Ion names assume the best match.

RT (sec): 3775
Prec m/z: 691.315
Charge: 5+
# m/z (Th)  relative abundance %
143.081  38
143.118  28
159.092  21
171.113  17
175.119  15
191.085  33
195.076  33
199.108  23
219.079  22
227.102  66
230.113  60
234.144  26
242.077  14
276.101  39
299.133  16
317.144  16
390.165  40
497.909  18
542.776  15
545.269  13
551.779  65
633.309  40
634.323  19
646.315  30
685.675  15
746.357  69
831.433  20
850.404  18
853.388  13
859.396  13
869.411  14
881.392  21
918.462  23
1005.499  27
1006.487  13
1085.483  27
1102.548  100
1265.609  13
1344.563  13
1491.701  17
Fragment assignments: 234.144 is y2, 545.269 is y5, 646.315 is y6, 831.433 is y8, 918.462 is y9, 1005.499 is y10, 1102.548 is y11, 551.779 is y11++, 1265.609 is y12, 633.309 is y12++, 1491.701 is y14, 746.357 is y14++, 497.909 is y14+++, 859.396 is y24+++, 230.113 is b2, 317.144 is b3, 542.776 is y11-H2O++, 299.133 is b3-H2O, 143.118 is GL-CO internal, 171.113 is GL internal, 191.085 is SM-CO internal, 199.108 is PE-CO internal, 219.079 is SM internal, 227.102 is PE internal, 276.101 is SMG internal, 390.165 is PEY internal
Shortlist:
#1 TQSMGLGSDGFTDSHHFGVPEYPSSGKTSSHSK 90%
Mods: none | Calculated monoisotopic mass: 3451.5375 Da | Matched intensity: 76% | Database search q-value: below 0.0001 | Measured neutral mass: 3451.539 Da

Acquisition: The biological material was derived from Equus caballus. Digestion: trypsin. Precursor fragmentation: HCD.